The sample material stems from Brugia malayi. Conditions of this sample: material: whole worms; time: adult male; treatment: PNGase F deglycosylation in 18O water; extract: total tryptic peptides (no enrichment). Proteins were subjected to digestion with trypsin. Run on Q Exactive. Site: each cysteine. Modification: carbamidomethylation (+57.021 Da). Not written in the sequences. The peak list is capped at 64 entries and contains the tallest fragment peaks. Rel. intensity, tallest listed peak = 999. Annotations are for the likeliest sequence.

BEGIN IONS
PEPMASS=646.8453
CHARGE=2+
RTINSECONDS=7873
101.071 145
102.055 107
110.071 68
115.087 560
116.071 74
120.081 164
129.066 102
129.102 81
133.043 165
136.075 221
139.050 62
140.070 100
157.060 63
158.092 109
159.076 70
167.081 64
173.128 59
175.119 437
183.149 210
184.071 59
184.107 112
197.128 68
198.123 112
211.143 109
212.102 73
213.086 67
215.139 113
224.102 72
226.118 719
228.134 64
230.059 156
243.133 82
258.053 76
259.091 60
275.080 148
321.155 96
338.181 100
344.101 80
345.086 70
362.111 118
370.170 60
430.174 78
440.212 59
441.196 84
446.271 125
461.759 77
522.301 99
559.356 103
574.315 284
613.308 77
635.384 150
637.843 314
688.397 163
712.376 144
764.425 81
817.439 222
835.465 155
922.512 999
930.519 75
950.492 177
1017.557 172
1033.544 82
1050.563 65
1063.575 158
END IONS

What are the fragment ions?
ion	m/z
y1+ +R	175.12
y2+ +Y	338.18
y4+ +AI	522.30
y5+ +I	635.38
y6+ +E	764.43
y7+ +A	835.47
y8+ +D	950.49
y9+ +L	1063.58
y1-NH3+	158.09
y2-NH3+	321.16
b2-H2O+	212.10
b2-NH3+	213.09
b4-H2O+	440.21
b4-NH3+	441.20
a1+	101.07
prec-H2O++	637.84
immonium E	102.06
immonium Y	136.08

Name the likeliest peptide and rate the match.
QTLDAEIAIYR, probability 99%
Likely co-fragmented peptide: CNSLEEISALR (2+), giving b2+ 275.08, b3+ 362.11, y4+ 446.27, y5+ 559.36, y6+ 688.40, y7+ 817.44, y8+ 930.52, y9+ 1017.56